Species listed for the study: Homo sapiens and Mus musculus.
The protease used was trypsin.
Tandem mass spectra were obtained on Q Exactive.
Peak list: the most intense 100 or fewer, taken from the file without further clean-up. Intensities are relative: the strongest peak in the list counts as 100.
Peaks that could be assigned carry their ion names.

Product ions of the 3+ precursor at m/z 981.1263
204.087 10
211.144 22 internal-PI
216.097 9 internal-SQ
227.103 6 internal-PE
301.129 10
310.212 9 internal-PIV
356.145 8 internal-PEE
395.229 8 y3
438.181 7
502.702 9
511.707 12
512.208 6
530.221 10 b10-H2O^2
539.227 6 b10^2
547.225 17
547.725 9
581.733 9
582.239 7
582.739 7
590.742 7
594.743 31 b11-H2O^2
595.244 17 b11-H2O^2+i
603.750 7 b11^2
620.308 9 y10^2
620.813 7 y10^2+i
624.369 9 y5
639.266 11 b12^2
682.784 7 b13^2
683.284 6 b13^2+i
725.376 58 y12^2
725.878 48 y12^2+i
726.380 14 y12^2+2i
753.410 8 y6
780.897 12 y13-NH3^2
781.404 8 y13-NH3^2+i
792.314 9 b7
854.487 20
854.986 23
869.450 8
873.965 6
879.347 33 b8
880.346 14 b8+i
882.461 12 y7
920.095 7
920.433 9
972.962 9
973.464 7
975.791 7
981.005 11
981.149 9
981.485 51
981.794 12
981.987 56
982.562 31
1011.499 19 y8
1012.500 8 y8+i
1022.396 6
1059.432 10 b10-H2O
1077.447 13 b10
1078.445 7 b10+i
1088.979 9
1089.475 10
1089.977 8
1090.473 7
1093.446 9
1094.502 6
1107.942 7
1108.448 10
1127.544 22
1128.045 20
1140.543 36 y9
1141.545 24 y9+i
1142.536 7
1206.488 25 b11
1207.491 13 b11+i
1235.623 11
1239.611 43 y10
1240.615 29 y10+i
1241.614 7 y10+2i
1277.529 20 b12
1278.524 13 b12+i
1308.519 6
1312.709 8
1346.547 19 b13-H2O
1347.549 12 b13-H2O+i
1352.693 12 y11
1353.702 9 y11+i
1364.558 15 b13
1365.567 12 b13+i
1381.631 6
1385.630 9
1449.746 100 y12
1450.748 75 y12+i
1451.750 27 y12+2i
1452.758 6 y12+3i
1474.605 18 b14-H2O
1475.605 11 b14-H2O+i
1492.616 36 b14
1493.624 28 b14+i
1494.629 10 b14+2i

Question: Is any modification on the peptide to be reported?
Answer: Yes, acetylation on the N-terminus.

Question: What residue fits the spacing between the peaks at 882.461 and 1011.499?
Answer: The spacing comes out at 129.038. That corresponds to glutamate (E), residue mass 129.043.

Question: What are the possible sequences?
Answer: (ac)-AAPEEHDSPTEASQPIVEEEETKTFK
How sure: confident
Other contenders: none

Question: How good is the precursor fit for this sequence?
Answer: +2.0 ppm, based on a calculated m/z of 981.1244.

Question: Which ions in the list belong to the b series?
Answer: b7, b8, b10, b11, b12, b13 and b14.

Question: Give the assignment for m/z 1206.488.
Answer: The ion at m/z 1206.488 is b11, corresponding to the first 11 residues (AAPEEHDSPTE), charge 1+.